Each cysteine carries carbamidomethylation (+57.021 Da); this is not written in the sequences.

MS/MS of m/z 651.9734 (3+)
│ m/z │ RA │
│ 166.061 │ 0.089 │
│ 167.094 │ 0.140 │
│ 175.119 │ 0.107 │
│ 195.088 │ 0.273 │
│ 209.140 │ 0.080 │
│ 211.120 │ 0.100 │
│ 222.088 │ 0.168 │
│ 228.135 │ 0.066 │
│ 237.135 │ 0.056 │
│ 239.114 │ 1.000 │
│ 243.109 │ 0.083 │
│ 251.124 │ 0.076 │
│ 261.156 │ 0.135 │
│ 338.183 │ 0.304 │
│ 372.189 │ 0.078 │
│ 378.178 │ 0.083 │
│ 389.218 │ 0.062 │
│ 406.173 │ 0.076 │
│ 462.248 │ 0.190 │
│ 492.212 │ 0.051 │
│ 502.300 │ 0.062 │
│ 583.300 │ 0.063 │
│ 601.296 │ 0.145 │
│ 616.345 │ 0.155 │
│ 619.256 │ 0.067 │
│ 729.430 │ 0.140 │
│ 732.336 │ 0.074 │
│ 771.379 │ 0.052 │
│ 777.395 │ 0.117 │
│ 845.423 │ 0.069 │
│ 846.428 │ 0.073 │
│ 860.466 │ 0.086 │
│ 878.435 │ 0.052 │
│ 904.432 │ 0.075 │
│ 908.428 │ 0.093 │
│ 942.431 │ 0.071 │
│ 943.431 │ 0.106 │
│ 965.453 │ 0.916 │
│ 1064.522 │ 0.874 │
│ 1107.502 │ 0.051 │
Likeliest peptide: MSM(ox)KEVDEQMLNIQNK (65%); or M(ox)SMKEVDEQMLNIQNK (20%)
Peak labels (best match): 261.156 = y2, 389.218 = y3, 502.300 = y4, 616.345 = y5, 729.430 = y6, 860.466 = y7, 372.189 = y3-NH3
Likely interfering peptide: THVGMSIDTWR, charge 2, m/z 651.82; its peaks: 175.119 = y1, 239.114 = b2, 338.183 = b3, 462.248 = y3, 777.395 = y6, 908.428 = y7, 965.453 = y8, 1064.522 = y9

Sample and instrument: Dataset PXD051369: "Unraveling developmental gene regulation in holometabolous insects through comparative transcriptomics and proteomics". Species of origin: Bombyx mori. Experimental condition: material: whole animal; time: pupa, day 3 post-pupation; stage: pupa. Enzyme used for proteolysis: trypsin. Spectra from Orbitrap Exploris 480, fragmentation method HCD.